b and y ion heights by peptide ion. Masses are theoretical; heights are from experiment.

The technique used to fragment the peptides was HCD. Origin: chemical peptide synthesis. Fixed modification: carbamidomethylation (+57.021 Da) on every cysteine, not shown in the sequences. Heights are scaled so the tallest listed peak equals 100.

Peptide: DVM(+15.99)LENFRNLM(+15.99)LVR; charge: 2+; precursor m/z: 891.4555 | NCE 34
175.119 100 y1
215.103 26 b2
274.187 8 y2
362.138 27 b3
387.271 12 y3
475.222 5 b4
532.805 2 y8++
534.307 3 y4
589.827 19 y9++
604.265 2 b5
624.806 3 b10++
647.391 3 y5
710.890 5 y11++
761.434 8 y6
833.942 13 y13++

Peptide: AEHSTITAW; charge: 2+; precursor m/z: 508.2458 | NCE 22
205.097 100 y1
276.134 36 y2
338.146 2 b3
370.682 2 b7++
377.182 6 y3
406.201 6 b8++
425.178 2 b4
526.226 4 b5
639.310 17 b6
740.357 26 b7
811.394 66 b8

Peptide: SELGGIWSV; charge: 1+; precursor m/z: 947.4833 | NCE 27
205.118 3 y2
217.082 5 b2
330.166 9 b3
387.187 7 b4
391.198 40 y3
444.209 61 b5
504.282 6 y4
557.293 100 b6
561.303 4 y5
618.325 7 y6
731.409 22 y7
743.372 66 b7
830.404 42 b8

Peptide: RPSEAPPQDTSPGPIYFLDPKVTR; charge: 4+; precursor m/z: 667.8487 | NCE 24
300.695 7 y5++
319.666 13 b6++
368.193 4 b7++
432.222 8 b8++
470.236 3 b4
489.736 11 b9++
501.617 23 y13+++
530.628 5 y14+++
540.259 20 b10++
541.273 42 b5
583.775 11 b11++
600.383 10 y5
638.326 7 b6
674.885 6 y11++
677.690 1 y18+++
703.396 7 y12++
710.041 8 y19+++
715.410 2 y6
751.922 100 y13++
795.438 19 y14++
828.494 2 y7
845.962 7 y15++
863.437 5 b8
903.475 15 y16++
967.505 2 y17++
975.562 2 y8
978.464 4 b9
1016.031 3 y18++
1079.512 2 b10
1138.625 2 y9
1166.544 4 b11

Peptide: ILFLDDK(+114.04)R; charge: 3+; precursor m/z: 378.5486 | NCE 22
175.119 4 y1
209.132 4 y2++
227.175 39 b2
266.646 2 y3++
324.159 4 y4++
374.244 8 b3
380.701 20 y5++
417.257 20 y2
454.235 90 y6++
487.328 1 b4
510.777 30 y7++
532.284 11 y3
647.311 100 y4
717.382 2 b6
760.395 50 y5
907.463 6 y6

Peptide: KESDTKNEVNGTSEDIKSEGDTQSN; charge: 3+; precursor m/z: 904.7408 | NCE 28
133.061 57 y1
220.093 100 y2
258.145 8 b2
345.177 10 b3
348.151 16 y3
449.199 13 y4
460.204 35 b4
466.720 12 b8++
516.254 17 b9++
561.251 9 b5
573.275 25 b10++
652.310 17 b12++
689.346 12 b6
695.826 10 b13++
760.347 20 b14++
803.389 9 b7
817.861 72 b15++
874.403 35 b16++
932.432 14 b8
938.450 17 b17++
965.417 19 y9
981.966 8 b18++
1031.500 24 b9
1046.487 22 b19++
1074.998 10 b20++
1078.501 8 y10
1132.512 40 b21++
1145.543 13 b10
1183.036 29 b22++
1193.528 11 y11
1247.065 34 b23++
1290.581 8 b24++

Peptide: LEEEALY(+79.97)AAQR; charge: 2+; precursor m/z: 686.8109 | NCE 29
175.119 13 y1
243.134 64 b2
303.178 9 y2
372.177 24 b3
374.215 15 y3
401.186 18 y6++
436.705 15 y7++
445.252 41 y4
501.219 13 b4
565.748 6 y9++
572.256 12 b5
685.340 3 b6
688.281 95 y5
801.365 86 y6
872.403 100 y7
928.370 1 b7
1001.445 38 y8
1130.488 53 y9
1259.530 6 y10